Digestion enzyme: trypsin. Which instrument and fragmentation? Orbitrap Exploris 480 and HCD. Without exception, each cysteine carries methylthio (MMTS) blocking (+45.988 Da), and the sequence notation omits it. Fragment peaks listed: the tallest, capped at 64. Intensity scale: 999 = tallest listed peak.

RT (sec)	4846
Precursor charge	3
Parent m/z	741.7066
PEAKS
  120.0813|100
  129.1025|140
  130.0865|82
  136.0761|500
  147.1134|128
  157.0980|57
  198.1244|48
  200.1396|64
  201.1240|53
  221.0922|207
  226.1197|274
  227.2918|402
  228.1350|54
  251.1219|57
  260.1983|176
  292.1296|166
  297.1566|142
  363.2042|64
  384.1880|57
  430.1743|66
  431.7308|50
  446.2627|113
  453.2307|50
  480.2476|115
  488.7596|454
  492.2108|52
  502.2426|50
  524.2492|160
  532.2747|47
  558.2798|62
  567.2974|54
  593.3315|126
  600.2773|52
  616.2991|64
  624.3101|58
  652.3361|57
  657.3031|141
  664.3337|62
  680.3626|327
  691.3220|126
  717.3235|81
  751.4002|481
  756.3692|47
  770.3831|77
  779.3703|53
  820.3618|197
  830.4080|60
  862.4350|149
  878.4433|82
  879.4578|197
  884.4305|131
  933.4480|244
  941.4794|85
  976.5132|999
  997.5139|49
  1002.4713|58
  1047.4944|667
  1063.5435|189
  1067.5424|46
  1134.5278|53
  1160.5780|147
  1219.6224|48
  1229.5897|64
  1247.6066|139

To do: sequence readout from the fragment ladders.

The precursor at m/z 741.7066, charge 3+, has a neutral mass of 2222.098 Da.

Series: y; read from: C-terminus; start: water plus a proton (19.018):
y1 147.1134: +128.0956 = K
y2 260.1983: +113.0849 = L/I
y ion 446.2627: +186.0644 = a gap that fits W, or A + D, or E + G (order open)
y ion 593.3315: +147.0688 = F
y ion 680.3626: +87.0311 = S
y ion 751.4002: +71.0376 = A
y ion 879.4578: +128.0576 = Q
y ion 976.5132: +97.0554 = P
y ion 1063.5435: +87.0303 = S
MH+ - last y ion: 1159.56 = an unresolved gap

For the b series, read from the N-terminus and start from a proton (1.007):
b2 221.0922: +220.0849 = a gap that fits G + Y (order open)
b3 292.1296: +71.0374 = A
b ion 691.3220: +399.1924 = an unresolved gap
b ion 820.3618: +129.0398 = E
b ion 933.4480: +113.0862 = L/I
b ion 1047.4944: +114.0464 = N
b ion 1160.5780: +113.0836 = L/I
b ion 1247.6066: +87.0286 = S

Combined: [220.0849 Da]A[399.1924 Da]ELNLSPQASF[186.0644 Da]LK. These steps give only the mass of each gap. Read L as L or I.

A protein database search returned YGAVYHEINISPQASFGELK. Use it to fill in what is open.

- YG: calculated 220.085, observed 220.0849
- VYH: calculated 399.191, observed 399.1924
- GE: calculated 186.064, observed 186.0644
The peptide's calculated mass is 2222.101 Da.

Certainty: 0.99
Identified fragments: 120.0813 = immonium F, 129.1025 = y1-18, 130.0865 = y1-17, 136.0761 = immonium Y, 147.1134 = y1, 198.1244 = internal PQ-28, 200.1396 = internal IN-28, 201.1240 = internal IS, 221.0922 = b2, 226.1197 = internal PQ, 228.1350 = internal IN, 260.1983 = y2, 292.1296 = b3, 297.1566 = internal PQA, 384.1880 = internal SPQA, 430.1743 = internal YHE, 446.2627 = y4, 480.2476 = y9-17^2, 488.7596 = y9^2, 524.2492 = b9^2, 532.2747 = y10^2, 593.3315 = y5, 624.3101 = b11^2, 680.3626 = y6, 691.3220 = b6, 751.4002 = y7, 820.3618 = b7, 862.4350 = y8-17, 879.4578 = y8, 933.4480 = b8, 976.5132 = y9, 1047.4944 = b9, 1063.5435 = y10, 1160.5780 = b10, 1229.5897 = b11-18, 1247.6066 = b11